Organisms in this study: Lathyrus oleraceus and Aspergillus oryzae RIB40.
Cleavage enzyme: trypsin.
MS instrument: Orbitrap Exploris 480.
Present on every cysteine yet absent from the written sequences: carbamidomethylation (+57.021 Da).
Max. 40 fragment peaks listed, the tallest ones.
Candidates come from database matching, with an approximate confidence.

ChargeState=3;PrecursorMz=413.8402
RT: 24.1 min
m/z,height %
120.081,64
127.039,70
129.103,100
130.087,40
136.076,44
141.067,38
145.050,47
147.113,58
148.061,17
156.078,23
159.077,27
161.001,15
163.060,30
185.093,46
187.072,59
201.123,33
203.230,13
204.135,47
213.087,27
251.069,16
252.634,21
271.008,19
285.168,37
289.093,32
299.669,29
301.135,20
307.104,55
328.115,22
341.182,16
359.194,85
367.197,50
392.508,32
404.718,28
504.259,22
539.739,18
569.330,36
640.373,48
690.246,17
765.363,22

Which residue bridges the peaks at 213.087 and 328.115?
With a residue mass of 115.027, aspartate (D) matches the gap of 115.028.

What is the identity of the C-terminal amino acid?
Lysine, written K.

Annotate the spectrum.
147.113 y1, 204.135 y2, 367.197 y3, 504.259 y4, 252.634 y4²⁺, 765.363 y6, 213.087 b2, 328.115 b3, 129.103 y1-H2O, 130.087 y1-NH3, 185.093 a2, 392.508 prec-CH4SO³⁺, 120.081 immonium F, 136.076 immonium Y

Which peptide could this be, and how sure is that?
PDDM(ox)NFHYGK
Confidence: high, 99%

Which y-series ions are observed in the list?
y1, y2, y3, y4 and y6.

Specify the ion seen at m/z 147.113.
The peak at m/z 147.113 comes from y1, that is, the last residue (K), charge 1+.

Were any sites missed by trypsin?
Zero.

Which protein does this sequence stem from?
DNA, SC003 (AO090003000833, Q2UKF1, Aspergillus oryzae), residues 192 to 201.